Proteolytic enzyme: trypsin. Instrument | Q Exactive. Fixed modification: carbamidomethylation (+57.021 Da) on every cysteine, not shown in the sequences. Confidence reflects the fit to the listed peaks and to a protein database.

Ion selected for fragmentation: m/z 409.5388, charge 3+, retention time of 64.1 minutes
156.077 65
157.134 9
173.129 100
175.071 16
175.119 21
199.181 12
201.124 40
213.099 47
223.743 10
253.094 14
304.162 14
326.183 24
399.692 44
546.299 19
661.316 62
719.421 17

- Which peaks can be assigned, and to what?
  m/z 175.119: y1
m/z 304.162: y2
m/z 661.316: y5
m/z 399.692: y6++
m/z 201.124: b2
m/z 173.129: a2
m/z 253.094: int. HD

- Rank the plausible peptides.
  * SLDIHDLEER (almost certain)